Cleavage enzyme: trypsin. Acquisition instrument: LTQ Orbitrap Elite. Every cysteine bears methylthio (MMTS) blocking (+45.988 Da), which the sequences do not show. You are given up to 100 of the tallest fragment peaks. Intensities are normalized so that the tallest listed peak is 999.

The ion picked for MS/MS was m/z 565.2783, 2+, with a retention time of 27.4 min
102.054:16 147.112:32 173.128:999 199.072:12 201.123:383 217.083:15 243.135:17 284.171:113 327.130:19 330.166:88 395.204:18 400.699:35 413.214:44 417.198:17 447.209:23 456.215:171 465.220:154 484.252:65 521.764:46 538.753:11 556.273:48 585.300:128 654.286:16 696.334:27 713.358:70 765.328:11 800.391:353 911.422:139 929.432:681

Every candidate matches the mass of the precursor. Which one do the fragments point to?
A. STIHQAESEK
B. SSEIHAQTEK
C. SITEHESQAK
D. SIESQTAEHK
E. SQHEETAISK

It is D, SIESQTAEHK.

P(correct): 99%
Fragment matches: 147.112 is y1 +K | 284.171 is y2 +H | 413.214 is y3 +E | 484.252 is y4 +A | 585.300 is y5 +T | 713.358 is y6 +Q | 800.391 is y7 +S | 400.699 is y7^2 | 929.432 is y8 +E | 465.220 is y8^2 | 521.764 is y9^2 +I | 201.123 is b2 +SI | 330.166 is b3 +E | 417.198 is b4 +S | 395.204 is y3-H2O | 696.334 is y6-NH3 | 911.422 is y8-H2O | 456.215 is y8-H2O^2 | 173.128 is a2 | 556.273 is precursor-H2O^2 | 199.072 is internal-ES-H2O | 217.083 is internal-ES | 243.135 is internal-IE | 102.054 is immonium E